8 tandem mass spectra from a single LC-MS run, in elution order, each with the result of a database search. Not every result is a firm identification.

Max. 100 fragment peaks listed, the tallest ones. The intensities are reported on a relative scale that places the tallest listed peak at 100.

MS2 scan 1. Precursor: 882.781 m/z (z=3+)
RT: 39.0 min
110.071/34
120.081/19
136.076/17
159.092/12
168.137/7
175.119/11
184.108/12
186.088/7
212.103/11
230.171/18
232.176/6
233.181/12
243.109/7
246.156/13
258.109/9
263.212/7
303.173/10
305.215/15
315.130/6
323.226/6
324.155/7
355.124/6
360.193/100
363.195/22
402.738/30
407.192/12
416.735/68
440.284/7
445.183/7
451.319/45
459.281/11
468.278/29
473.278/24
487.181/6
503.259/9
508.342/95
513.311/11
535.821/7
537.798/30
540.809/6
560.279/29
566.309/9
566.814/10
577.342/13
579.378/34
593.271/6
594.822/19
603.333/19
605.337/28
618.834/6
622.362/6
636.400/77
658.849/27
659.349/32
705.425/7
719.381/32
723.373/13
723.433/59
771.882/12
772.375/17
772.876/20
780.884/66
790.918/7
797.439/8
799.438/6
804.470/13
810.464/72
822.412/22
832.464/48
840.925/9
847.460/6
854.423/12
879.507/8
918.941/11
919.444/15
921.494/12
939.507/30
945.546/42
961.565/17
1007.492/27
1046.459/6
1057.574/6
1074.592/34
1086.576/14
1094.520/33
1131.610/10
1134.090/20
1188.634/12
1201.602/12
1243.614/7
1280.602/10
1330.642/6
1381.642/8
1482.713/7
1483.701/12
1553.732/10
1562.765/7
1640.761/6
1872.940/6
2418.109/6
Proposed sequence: (+304.21)-YHNLLEGGQEDFESSGAGK(+304.21), almost certain
Annotation:
ion	m/z
H immonium	110.071
F immonium	120.081
Y immonium	136.076
internal-GQ	186.088
internal-GGQ	243.109
internal-QE	258.109
b2^2	303.173
cleaved tag	305.215
internal-GQE	315.130
b3^2	360.193
b4^2	416.735
a1	440.284
y1	451.319
b1	468.278
b5^2	473.278
y2	508.342
b6^2	537.798
b7^2	566.309
b7^2 isotope	566.814
a2	577.342
y3	579.378
b8^2	594.822
b2	605.337
y4	636.400
b9^2	658.849
b9^2 isotope	659.349
y5-H2O	705.425
b3	719.381
b10^2	723.373
y5	723.433
b11-H2O^2	771.882
b11-NH3^2	772.375
b11-NH3^2 isotope	772.876
b11^2	780.884
a4	804.470
y6	810.464
b4	832.464
b12^2	854.423
b13^2	918.941
b13^2 isotope	919.444
y7-H2O	921.494
y7	939.507
b5	945.546
b6-NH3	1057.574
b6	1074.592
y8	1086.576
b7	1131.610
b8	1188.634
y9	1201.602
y10	1330.642

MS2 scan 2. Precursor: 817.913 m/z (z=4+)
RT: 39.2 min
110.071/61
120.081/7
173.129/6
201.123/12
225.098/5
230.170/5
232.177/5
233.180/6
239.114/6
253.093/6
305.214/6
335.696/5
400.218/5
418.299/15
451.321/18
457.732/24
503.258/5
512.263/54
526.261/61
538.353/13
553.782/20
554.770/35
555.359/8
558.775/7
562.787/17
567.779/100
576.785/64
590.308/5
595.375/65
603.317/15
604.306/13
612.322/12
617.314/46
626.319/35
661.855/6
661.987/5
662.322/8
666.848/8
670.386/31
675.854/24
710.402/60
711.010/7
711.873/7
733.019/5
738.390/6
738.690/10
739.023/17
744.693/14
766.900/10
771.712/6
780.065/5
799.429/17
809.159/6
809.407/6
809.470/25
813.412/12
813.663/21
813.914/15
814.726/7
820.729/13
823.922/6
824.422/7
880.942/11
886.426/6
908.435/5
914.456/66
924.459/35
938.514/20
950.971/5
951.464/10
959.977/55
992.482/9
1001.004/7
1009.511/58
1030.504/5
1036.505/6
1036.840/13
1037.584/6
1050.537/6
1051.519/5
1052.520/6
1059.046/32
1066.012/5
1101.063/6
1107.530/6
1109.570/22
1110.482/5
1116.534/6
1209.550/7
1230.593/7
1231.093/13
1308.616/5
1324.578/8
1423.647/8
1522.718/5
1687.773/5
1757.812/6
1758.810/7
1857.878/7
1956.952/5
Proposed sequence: unidentified

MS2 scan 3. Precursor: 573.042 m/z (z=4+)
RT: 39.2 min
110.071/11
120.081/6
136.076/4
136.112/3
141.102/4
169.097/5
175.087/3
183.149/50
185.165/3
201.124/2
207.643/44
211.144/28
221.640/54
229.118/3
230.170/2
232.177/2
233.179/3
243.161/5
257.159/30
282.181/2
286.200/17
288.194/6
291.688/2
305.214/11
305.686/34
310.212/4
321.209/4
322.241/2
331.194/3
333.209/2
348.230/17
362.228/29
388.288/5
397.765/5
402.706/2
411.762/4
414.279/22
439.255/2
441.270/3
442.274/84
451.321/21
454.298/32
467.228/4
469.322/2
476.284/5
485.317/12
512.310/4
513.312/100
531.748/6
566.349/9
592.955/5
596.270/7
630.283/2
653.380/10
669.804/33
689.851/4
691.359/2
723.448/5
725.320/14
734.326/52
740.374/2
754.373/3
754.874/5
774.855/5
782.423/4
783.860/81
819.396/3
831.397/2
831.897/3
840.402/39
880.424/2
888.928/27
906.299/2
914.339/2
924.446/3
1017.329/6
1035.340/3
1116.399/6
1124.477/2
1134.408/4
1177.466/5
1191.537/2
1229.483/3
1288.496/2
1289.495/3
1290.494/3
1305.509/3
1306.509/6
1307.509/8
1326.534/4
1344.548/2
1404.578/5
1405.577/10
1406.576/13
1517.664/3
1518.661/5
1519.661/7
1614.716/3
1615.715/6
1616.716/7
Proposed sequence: (+304.21)-HAPLVEFEEEESDK(+304.21) + a sodium ion in place of a proton (+21.982 Da) (site open), highly likely
Annotation:
ion	m/z
H immonium	110.071
F immonium	120.081
internal-AP-CO	141.102
internal-AP	169.097
internal-PL-CO	183.149
internal-VE-CO	201.124
internal-PL	211.144
b1^2	221.640
internal-VE	229.118
b2^2	257.159
internal-APL	282.181
cleaved tag	305.214
b3^2	305.686
internal-PLV	310.212
b4^2	362.228
b5^2	411.762
a1	414.279
internal-PLVE	439.255
b1	442.274
y1	451.321
y5^2	467.228
b6^2	476.284
a2	485.317
b2	513.312
y6^2	531.748
y2	566.349
y7^2	596.270
y3	653.380
y8^2	669.804
b4	723.448
y9-H2O^2	725.320
y9^2	734.326
b10^2	754.373
b10^2 isotope	754.874
y10-H2O^2	774.855
y4	782.423
y10^2	783.860
y11-H2O^2	831.397
y11-NH3^2	831.897
y11^2	840.402
y12-NH3^2	880.424
y12^2	888.928
y13^2	924.446
y7	1191.537

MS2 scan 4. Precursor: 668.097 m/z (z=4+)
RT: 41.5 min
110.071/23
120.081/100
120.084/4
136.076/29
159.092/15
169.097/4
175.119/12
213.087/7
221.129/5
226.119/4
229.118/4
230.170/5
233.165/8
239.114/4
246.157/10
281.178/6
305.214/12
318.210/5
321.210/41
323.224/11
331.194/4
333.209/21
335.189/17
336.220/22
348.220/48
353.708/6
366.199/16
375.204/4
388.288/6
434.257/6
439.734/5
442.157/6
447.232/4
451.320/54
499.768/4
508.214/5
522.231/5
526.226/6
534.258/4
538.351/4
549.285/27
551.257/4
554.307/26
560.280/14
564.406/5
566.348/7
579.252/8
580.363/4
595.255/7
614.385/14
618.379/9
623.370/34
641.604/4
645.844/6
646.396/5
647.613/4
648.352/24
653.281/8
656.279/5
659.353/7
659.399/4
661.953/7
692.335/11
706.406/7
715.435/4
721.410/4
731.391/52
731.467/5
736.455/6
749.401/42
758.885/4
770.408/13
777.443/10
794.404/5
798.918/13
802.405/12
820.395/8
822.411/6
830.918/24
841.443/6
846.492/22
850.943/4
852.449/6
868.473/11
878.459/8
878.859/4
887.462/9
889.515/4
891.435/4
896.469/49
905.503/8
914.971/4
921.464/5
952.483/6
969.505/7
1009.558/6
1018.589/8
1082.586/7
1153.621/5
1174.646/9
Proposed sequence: (+304.21)-EDVTFIGPDTHAIQAM(+15.99)GDK(+304.21), almost certain
Annotation:
ion	m/z
H immonium	110.071
F immonium	120.081
internal-PD	213.087
internal-TH	239.114
cleaved tag	305.214
b1	434.257
y1	451.320
internal-PDTHA	522.231
b2	549.285
y2	566.348
y3	623.370
y9^2	645.844
b3	648.352
y4-CH4SO	706.406
a4	721.410
b4-H2O	731.391
b4	749.401
b11^2	758.885
y4	770.408
y5-CH4SO	777.443
b12^2	794.404
y13-CH4SO^2	798.918
y12^2	802.405
y13-NH3^2	822.411
y13^2	830.918
y5	841.443
b13^2	850.943
a5	868.473
b5-H2O	878.459
y14^2	887.462
b5	896.469
y6-CH4SO	905.503
b14^2	914.971
y6-NH3	952.483
y6	969.505
b6	1009.558
y7-CH4SO	1018.589
y7	1082.586
y8	1153.621

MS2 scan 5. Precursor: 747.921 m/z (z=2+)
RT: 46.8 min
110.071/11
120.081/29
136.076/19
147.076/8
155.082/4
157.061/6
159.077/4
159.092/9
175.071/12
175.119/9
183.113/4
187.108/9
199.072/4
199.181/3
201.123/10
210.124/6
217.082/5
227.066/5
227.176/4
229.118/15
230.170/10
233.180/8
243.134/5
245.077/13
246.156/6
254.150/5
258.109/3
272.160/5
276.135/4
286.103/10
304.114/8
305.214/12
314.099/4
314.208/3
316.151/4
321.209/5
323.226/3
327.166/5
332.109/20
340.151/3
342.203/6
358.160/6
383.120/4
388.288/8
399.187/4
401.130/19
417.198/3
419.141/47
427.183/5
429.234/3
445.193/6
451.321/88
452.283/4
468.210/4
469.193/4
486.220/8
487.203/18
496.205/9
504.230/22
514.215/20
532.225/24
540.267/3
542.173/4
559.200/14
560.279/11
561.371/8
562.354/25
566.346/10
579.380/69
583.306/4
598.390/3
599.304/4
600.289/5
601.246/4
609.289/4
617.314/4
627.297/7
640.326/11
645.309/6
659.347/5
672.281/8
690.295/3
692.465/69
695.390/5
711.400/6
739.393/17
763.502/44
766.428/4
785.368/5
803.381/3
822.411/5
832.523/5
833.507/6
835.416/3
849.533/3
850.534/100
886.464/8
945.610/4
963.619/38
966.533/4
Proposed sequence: SSEDLLSALQK(+304.21), almost certain
Annotation:
ion	m/z
a2	147.076
b2-H2O	157.061
internal-SA	159.077
b2	175.071
internal-LS-H2O	183.113
internal-SE-H2O	199.072
internal-LL-CO	199.181
internal-LS	201.123
internal-SE	217.082
internal-ED-H2O	227.066
internal-LL	227.176
internal-DL	229.118
internal-ED	245.077
internal-LSA-H2O	254.150
internal-LSA	272.160
b3-H2O	286.103
b3	304.114
cleaved tag	305.214
internal-SED-H2O	314.099
internal-LLS	314.208
internal-SED	332.109
internal-EDL-H2O	340.151
internal-DLL	342.203
internal-EDL	358.160
b4-H2O	401.130
b4	419.141
internal-DLLS	429.234
internal-SEDL	445.193
y1	451.321
a5	504.230
b5-H2O	514.215
b5	532.225
y2-H2O	561.371
y2-NH3	562.354
y2	579.380
a6	617.314
b6-H2O	627.297
b6	645.309
y3	692.465
y4	763.502
b8-H2O	785.368
b8	803.381
y5-H2O	832.523
y5-NH3	833.507
y5	850.534
y6-H2O	945.610
y6	963.619

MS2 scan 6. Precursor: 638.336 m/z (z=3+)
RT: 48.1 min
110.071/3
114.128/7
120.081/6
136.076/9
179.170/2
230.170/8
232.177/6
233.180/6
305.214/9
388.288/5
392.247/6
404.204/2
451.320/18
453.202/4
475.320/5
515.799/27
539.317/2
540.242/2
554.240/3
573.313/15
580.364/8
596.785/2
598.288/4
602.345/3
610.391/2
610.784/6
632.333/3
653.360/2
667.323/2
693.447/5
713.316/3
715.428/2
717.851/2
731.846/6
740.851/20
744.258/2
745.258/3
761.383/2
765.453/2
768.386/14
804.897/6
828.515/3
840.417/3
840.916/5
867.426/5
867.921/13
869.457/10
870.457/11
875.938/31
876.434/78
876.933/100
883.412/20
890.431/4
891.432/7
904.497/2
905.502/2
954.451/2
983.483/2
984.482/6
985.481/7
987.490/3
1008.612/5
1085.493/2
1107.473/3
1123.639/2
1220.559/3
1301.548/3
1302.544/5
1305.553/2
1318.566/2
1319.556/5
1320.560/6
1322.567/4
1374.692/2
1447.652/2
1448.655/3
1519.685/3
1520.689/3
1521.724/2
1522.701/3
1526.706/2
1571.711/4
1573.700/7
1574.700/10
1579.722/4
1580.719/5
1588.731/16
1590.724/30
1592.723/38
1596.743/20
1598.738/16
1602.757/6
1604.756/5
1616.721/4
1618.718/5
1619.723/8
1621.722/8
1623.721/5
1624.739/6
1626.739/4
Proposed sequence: not identified

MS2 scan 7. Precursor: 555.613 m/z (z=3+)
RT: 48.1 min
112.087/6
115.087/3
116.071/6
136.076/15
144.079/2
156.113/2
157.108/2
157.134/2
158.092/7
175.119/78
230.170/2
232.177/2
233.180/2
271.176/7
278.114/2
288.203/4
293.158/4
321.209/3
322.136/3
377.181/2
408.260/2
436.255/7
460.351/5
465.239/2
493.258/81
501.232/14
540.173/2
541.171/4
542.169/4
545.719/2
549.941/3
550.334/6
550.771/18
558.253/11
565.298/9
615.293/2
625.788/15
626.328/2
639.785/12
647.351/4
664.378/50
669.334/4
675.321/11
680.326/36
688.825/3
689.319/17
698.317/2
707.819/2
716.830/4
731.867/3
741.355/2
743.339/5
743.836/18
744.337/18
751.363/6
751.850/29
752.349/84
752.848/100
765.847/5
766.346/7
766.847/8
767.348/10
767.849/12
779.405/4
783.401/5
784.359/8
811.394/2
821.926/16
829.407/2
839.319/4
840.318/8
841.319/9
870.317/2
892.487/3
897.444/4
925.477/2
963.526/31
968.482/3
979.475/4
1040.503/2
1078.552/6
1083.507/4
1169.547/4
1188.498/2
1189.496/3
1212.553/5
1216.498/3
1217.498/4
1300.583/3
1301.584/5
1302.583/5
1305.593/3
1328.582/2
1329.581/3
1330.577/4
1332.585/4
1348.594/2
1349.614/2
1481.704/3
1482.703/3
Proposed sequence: (+304.21)-MEDALDNYVIR, carrying a sodium ion in place of a proton (+21.982 Da) at an undetermined site, highly likely
Annotation:
ion	m/z
R-NH3 immonium	112.087
Y immonium	136.076
y1-H2O	157.108
y1-NH3	158.092
y1	175.119
y2-NH3	271.176
y2	288.203
internal-ALD(+21.98)	322.136
internal-NYV	377.181
a1	408.260
b1	436.255
y8^2	493.258
prec-NH3^3	549.941
y4	550.334
y9^2	550.771
b2	565.298
y10^2	615.293
y5-NH3	647.351
y5	664.378
b3	680.326
b4	751.363
y6-NH3	784.359
y7-NH3	897.444
y8-NH3	968.482
y9-NH3	1083.507
y10-NH3	1212.553

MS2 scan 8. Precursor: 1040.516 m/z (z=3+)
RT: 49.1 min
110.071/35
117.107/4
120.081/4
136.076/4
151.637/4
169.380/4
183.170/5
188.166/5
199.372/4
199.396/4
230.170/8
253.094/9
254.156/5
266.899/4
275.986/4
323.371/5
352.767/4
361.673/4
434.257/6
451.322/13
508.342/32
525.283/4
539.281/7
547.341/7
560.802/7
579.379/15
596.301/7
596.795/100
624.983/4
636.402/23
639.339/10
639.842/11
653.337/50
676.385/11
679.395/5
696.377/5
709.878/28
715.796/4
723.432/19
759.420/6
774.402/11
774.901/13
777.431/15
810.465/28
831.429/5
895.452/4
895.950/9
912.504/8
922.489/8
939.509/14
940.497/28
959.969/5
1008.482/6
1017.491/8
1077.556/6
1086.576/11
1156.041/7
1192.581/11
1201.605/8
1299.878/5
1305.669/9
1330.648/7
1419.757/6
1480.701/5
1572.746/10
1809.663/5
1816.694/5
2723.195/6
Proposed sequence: (+304.21)-EIETYHN(+0.98)LLEGGQEDFESSGAGK(+304.21), almost certain
Annotation:
ion	m/z
H immonium	110.071
F immonium	120.081
Y immonium	136.076
internal-HN(+0.98)	253.094
b1	434.257
y1	451.322
y2	508.342
b6^2	539.281
b2	547.341
y3	579.379
b7^2	596.795
y4	636.402
b8^2	653.337
b3	676.385
b9^2	709.878
y5	723.432
b4-H2O	759.420
b10^2	774.402
b10^2 isotope	774.901
b4	777.431
y6	810.465
b12^2	831.429
b13^2	895.452
b13^2 isotope	895.950
a5	912.504
b5-H2O	922.489
y7	939.509
b5	940.497
b14^2	959.969
b15-H2O^2	1008.482
b15^2	1017.491
b6	1077.556
y8	1086.576
b7	1192.581
y9	1201.605
b8	1305.669
y10	1330.648
y13	1572.746

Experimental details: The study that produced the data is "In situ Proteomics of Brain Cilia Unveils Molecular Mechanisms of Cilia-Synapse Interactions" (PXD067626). The sample comes from Mus musculus. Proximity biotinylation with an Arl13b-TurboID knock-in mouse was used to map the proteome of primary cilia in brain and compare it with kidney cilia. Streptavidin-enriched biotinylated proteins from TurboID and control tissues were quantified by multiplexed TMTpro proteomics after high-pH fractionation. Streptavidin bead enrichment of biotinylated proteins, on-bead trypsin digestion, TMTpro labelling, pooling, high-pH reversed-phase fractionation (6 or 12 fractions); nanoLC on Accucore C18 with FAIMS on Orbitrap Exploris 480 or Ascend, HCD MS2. Sample details: extract: streptavidin-enriched biotinylated proteins; fraction: fraction 3. The proteins underwent trypsin digestion. The spectra were recorded with HCD fragmentation.